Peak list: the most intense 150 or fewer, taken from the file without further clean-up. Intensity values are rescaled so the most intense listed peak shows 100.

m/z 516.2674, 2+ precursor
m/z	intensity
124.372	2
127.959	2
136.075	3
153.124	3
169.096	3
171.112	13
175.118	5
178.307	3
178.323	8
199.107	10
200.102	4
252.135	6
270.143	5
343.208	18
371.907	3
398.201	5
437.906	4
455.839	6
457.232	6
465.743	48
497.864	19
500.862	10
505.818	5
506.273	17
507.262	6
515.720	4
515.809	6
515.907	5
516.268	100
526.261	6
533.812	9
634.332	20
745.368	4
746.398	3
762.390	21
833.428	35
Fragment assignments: y1 +R = 175.118; y3 +PA = 343.208; y4 +Y = 506.273; y5 +Q = 634.332; y6 +Q = 762.390; y7 +A = 833.428; y8 2+ +P = 465.743; b2 +TP = 199.107; b3 +A = 270.143; b4 +Q = 398.201; b5 +Q = 526.261; y6-NH3 = 745.368; y8-NH3 2+ = 457.232; b3-H2O = 252.135; a2 = 171.112; parent-H2O 2+ = 507.262; parent 2+ = 516.268; internal PA = 169.096; internal AQ = 200.102; imm. Y = 136.075
Match: TPAQQYPAR
Conf.: 0.99
Theoretical neutral mass: 1030.5196 Da
Mass error: +0.6 ppm
Intensity explained: 79%
Cleavages seen: 7 of 8
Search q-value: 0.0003
Observed mass: 1030.520 Da

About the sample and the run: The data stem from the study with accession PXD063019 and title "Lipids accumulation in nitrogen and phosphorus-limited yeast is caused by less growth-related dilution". Organisms in this study: Yarrowia lipolytica and Rhodotorula toruloides. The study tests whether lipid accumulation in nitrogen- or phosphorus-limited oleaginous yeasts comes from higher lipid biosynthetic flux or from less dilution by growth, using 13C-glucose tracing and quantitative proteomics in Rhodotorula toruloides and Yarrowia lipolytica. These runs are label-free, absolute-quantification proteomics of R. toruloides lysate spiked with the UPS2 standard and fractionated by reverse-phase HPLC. The sample: strain: IFO0880; material: cells; method: label-free data-dependent acquisition, Orbitrap Fusion Lumos. The digesting enzyme was trypsin. Fragmentation technique: HCD.